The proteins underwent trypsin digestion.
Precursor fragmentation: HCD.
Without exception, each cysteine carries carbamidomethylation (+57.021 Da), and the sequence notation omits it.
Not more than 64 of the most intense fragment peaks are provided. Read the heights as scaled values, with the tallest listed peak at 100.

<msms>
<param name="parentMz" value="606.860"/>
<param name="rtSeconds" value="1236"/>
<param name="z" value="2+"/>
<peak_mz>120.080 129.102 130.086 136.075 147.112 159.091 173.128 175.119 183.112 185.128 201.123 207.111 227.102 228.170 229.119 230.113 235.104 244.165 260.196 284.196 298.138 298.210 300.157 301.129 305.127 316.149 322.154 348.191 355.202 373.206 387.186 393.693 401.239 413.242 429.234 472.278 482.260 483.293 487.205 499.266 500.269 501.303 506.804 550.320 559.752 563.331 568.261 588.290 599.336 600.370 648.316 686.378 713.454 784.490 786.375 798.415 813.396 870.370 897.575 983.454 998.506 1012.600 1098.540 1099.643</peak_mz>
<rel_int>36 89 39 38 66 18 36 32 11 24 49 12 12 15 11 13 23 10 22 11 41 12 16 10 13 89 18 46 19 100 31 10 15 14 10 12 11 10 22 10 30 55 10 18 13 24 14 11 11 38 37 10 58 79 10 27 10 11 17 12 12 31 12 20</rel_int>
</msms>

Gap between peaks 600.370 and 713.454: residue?
For a gap of 113.084, the match is leucine or isoleucine (L/I), with residue mass 113.084.

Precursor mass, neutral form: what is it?
It comes to 1211.705 Da, via (m/z − 1.00728) × 2.

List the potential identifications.
LSN(deam)LALVKPEK (confidence 0.99)

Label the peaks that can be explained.
147.112 is y1, 373.206 is y3, 501.303 is y4, 600.370 is y5, 713.454 is y6, 784.490 is y7, 897.575 is y8, 1012.600 is y9, 506.804 is y9^2+, 1099.643 is y10, 550.320 is y10^2+, 201.123 is b2, 316.149 is b3, 429.234 is b4, 500.269 is b5, 129.102 is y1-H2O, 130.086 is y1-NH3, 483.293 is y4-H2O, 183.112 is b2-H2O, 298.138 is b3-H2O, 482.260 is b5-H2O, 173.128 is a2, 401.239 is a4, 472.278 is a5, 185.128 is int LA, 227.102 is int PE, 228.170 is int VK, 229.119 is int N(deam)L, 284.196 is int ALV, 298.210 is int LAL, 300.157 is int N(deam)LA, 387.186 is int SN(deam)LA